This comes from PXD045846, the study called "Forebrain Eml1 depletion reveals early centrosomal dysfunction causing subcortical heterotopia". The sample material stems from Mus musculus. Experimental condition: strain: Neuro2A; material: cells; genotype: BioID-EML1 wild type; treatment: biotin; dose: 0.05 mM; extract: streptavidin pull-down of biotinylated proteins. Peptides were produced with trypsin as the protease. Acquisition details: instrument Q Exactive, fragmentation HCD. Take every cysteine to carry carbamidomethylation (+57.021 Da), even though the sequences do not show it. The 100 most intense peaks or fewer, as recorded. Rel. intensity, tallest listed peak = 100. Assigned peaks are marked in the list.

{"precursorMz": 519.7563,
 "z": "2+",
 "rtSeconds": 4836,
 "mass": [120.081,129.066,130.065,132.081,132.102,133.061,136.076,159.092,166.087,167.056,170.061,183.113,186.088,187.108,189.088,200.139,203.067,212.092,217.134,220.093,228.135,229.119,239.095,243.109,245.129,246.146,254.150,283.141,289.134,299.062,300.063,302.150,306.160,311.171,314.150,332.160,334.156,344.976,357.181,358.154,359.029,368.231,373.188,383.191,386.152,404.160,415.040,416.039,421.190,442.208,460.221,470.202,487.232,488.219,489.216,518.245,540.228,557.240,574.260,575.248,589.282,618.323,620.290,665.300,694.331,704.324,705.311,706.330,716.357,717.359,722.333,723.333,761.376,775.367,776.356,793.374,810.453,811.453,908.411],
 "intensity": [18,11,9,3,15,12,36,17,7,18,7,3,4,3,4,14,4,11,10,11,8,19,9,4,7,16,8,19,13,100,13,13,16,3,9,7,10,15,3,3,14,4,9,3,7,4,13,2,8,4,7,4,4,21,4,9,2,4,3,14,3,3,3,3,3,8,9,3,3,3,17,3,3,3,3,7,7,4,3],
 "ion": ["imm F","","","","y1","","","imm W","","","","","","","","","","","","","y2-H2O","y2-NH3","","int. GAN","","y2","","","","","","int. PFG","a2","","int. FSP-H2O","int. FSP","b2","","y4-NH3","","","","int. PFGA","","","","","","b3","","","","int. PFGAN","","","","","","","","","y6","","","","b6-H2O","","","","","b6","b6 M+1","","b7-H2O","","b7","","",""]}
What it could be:
#1 WFSPFGANL 99%
Precursor error: +0.9 ppm; Bond coverage: 5 of 8; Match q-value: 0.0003; Protein match: Bifunctional ligase/repressor BirA (birA, P06709); Species: Escherichia coli; Measured neutral mass: 1037.498 Da; Cleavage: one end was not made by the enzyme